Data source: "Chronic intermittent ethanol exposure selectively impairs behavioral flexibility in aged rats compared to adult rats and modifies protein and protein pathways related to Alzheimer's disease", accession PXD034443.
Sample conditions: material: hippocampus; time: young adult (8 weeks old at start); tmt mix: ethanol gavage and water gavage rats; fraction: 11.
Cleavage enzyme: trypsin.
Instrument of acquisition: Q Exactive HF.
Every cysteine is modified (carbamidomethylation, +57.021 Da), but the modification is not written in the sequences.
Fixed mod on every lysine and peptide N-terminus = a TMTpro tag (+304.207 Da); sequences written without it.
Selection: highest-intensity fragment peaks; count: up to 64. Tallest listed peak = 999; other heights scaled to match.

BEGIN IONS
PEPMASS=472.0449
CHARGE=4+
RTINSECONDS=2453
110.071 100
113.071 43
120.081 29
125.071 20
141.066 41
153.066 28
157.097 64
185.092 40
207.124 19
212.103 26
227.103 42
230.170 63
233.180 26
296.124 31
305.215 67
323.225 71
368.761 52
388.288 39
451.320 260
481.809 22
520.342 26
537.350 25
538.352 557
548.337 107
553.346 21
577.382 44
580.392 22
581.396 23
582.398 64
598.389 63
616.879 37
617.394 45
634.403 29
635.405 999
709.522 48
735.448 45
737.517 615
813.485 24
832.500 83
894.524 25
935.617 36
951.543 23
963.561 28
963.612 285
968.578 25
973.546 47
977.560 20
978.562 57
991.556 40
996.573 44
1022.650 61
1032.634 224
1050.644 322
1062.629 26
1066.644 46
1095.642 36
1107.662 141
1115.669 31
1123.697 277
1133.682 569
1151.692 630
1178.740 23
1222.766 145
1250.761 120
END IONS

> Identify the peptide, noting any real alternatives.
KPESTVPSK (0.99)

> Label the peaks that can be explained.
451.320 = y1; 538.352 = y2; 635.405 = y3; 737.517 = b1; 963.612 = b3; 1050.644 = b4; 1151.692 = b5; 1250.761 = b6; 520.342 = y2-18; 617.394 = y3-18; 1032.634 = b4-18; 1133.682 = b5-18; 616.879 = b6-18^2; 709.522 = a1; 935.617 = a3; 1022.650 = a4; 1123.697 = a5; 1222.766 = a6; 157.097 = internal PS-28; 185.092 = internal PS; 227.103 = internal PE; 305.215 = cleaved tag

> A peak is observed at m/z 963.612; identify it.
m/z 963.612, ion b3, the first 3 residues (KPE), charge 1+.

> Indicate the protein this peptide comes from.
Intracellular hyaluronan-binding protein 4 (Habp4, A1L1K8), residues 311 to 319.

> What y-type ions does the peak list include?
y1, y2 and y3.

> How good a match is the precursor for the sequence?
That is an error of +0.2 ppm, since the calculated m/z is 472.0448.